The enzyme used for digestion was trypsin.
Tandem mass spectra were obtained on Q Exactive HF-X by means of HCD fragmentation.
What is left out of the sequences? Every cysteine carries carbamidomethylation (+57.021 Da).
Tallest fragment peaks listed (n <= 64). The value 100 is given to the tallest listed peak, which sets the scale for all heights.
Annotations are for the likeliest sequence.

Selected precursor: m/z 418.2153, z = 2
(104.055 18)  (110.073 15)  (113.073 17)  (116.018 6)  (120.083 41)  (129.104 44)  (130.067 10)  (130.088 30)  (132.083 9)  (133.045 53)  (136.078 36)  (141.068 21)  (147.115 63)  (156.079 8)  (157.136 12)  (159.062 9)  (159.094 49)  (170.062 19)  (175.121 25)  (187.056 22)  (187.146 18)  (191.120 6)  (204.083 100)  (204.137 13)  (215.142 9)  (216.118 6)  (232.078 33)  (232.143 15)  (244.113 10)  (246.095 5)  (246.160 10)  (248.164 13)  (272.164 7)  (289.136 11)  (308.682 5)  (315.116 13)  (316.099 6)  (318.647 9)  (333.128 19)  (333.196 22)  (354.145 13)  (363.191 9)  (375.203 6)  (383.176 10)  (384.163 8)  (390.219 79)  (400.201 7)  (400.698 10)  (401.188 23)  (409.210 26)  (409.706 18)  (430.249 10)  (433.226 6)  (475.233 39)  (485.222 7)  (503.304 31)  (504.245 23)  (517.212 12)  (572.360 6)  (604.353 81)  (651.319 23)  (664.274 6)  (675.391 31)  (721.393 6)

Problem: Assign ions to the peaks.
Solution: 129.104 is y_1-H2O, 130.088 is y_1-NH3, 133.045 is a_1, 147.115 is y_1, 159.094 is immonium W, 187.146 is internal TL-CO, 204.083 is a_2, 215.142 is internal TL, 216.118 is internal GW-CO, 232.078 is b_2, 244.113 is internal GW, 272.164 is internal TLG, 315.116 is b_3-H2O, 333.128 is b_3, 333.196 is y_2, 390.219 is y_3, 409.210 is precursor-H2O^2+, 409.706 is precursor-NH3^2+, 485.222 is b_5-H2O, 503.304 is y_4, 604.353 is y_5, 675.391 is y_6

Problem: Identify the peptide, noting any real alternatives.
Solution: CATLGWK
Match probability: 0.99
Other contenders: n/a

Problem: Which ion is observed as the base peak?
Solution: Ion a_2 is the peak at m/z 204.083: the first 2 residues (CA), charge 1+, minus CO.

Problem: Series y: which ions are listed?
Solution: y1, y2, y3, y4, y5 and y6.

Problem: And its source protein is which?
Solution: SUF system NifU family Fe-S cluster assembly protein (MX635_10150, A0A2R8A2B4, Carnobacterium divergens), residues 128 to 134; it is shared, with other genes numbering 2.

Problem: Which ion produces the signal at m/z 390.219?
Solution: m/z 390.219 is y_3: the last 3 residues (GWK), charge 1+.